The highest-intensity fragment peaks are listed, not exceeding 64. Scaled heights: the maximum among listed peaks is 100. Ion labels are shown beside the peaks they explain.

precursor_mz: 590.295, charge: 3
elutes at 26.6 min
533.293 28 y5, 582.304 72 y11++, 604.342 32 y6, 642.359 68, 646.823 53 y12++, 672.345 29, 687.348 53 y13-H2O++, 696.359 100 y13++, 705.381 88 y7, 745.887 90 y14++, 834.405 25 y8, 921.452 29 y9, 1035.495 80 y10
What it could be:
#1 DYVVEKNSETADTLGK (almost certain, 99%)
Modified residues: none; Molecular formula: C75H121N19O30; Monoisotopic mass: 1767.8527 Da; Cleavages seen: 10 of 15; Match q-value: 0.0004; Order not shown by the fragments: D1-Y2, D12-K16

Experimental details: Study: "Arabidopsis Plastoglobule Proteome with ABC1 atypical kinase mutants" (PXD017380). Organism: Arabidopsis thaliana. Experimental condition: strain: Col-0; time: 2.5 weeks growth; medium: soil, 16 hour photoperiod. The peptides come from proteins digested with trypsin. The instrument used was Q Exactive.